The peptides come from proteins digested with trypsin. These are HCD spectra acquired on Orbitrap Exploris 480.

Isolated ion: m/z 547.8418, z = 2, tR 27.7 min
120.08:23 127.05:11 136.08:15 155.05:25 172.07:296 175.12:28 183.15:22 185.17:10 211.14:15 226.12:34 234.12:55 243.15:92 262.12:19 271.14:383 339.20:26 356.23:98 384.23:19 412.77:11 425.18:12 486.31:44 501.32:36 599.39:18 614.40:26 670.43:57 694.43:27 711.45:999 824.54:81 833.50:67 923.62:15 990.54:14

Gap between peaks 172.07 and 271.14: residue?
The gap is 99.07, which matches valine (V), residue mass 99.07.

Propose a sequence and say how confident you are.
- GNVIPIVNLR, probability 99%

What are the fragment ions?
175.12 y1, 501.32 y4, 614.40 y5, 711.45 y6, 356.23 y6++, 824.54 y7, 412.77 y7++, 172.07 b2, 271.14 b3, 384.23 b4, 694.43 y6-NH3, 155.05 b2-NH3, 243.15 a3, 183.15 internal IP-CO, 211.14 internal IP
Probably co-isolated: NFYALPITR (2+, m/z 547.81): 262.12 b2, 425.18 b3, 486.31 y4, 599.39 y5, 670.43 y6, 833.50 y7